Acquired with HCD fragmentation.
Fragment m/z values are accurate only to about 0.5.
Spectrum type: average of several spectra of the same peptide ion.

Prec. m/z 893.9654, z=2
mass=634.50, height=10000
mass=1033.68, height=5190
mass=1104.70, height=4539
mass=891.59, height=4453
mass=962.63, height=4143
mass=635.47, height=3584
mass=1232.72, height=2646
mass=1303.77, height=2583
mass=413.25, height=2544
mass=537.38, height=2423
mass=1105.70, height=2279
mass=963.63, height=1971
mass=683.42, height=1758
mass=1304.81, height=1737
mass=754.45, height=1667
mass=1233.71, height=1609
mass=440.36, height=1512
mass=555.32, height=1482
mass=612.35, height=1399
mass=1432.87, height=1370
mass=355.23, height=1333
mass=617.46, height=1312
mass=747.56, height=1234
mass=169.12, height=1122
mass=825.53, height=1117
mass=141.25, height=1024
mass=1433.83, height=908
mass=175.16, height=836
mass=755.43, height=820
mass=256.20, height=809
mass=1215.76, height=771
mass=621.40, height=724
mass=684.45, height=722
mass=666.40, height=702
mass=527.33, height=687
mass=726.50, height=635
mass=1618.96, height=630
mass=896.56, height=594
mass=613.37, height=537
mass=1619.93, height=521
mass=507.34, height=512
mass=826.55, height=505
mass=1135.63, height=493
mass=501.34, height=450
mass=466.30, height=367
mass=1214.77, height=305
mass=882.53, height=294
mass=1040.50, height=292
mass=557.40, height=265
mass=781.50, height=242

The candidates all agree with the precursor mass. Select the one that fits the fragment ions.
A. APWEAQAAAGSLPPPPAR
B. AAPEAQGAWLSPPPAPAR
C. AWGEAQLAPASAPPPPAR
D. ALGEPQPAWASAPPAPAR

A
Matched ions (b and y): 21 for A, 3 for B, 4 for C and 1 for D.

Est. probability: 0.99
Fragment annotation:
m/z 141.25: a2
m/z 169.12: b2
m/z 175.16: y1
m/z 355.23: b3
m/z 440.36: y4
m/z 466.30: b4-18
m/z 527.33: a5
m/z 537.38: y5
m/z 555.32: b5
m/z 634.50: y6
m/z 635.47: y6 isotope
m/z 666.40: b6-17
m/z 683.42: b6
m/z 684.45: b6 isotope
m/z 726.50: a7
m/z 747.56: y7
m/z 754.45: b7
m/z 755.43: b7 isotope
m/z 825.53: b8
m/z 826.55: b8 isotope
m/z 891.59: y9
m/z 896.56: b9
m/z 962.63: y10
m/z 963.63: y10 isotope
m/z 1033.68: y11
m/z 1040.50: b11
m/z 1104.70: y12
m/z 1105.70: y12 isotope
m/z 1135.63: b12-18
m/z 1214.77: y13-18
m/z 1215.76: y13-17
m/z 1232.72: y13
m/z 1303.77: y14
m/z 1304.81: y14 isotope
m/z 1432.87: y15
m/z 1433.83: y15 isotope
m/z 1618.96: y16
m/z 1619.93: y16 isotope